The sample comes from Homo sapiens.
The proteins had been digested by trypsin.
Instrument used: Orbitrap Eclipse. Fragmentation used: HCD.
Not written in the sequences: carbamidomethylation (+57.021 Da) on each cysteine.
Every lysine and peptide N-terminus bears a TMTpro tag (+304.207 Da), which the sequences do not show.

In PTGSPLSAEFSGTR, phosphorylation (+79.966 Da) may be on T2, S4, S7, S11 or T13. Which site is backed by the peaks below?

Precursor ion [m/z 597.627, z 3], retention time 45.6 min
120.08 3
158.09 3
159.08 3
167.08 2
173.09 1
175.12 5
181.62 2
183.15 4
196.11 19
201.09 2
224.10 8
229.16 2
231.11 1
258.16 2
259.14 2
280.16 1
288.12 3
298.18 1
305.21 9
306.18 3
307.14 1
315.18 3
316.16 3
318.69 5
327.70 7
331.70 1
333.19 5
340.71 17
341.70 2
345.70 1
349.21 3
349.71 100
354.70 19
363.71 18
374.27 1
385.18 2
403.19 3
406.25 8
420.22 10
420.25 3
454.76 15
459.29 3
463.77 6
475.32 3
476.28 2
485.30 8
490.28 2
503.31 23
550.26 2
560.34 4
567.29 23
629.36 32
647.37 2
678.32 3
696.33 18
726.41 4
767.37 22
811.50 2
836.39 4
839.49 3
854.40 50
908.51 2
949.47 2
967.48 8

PTGS(ph)PLSAEFSGTR, modified at S4. Take b2 at 503.31 and b3 at 560.34: this evidence fits S4 and not T2. The ion evidence from y8 at 854.40 and y9 at 967.48 matches a modified S4 and not a modification on S7. Looking at y6 at 696.33, y7 at 767.37 and y8 at 854.40, the match is with S4, not with S11.

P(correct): 0.99
Assigned peaks: {"120.08": "Imm-F", "158.09": "y1-17", "159.08": "TG internal", "173.09": "AE-28 internal", "175.12": "y1", "201.09": "AE internal", "258.16": "y2-18", "259.14": "y2-17", "280.16": "PLS-18 internal", "288.12": "SAE internal", "298.18": "PLS internal", "305.21": "cleaved tag", "316.16": "y3-17", "333.19": "y3", "374.27": "a1", "403.19": "y4-17", "420.22": "y4", "475.32": "a2", "485.30": "b2-18", "503.31": "b2", "550.26": "y5-17", "560.34": "b3", "567.29": "y5", "629.36": "b4-98", "678.32": "y6-18", "696.33": "y6", "726.41": "b5-98", "767.37": "y7", "836.39": "y8-18", "839.49": "b6-98", "854.40": "y8", "949.47": "y9-18", "967.48": "y9"}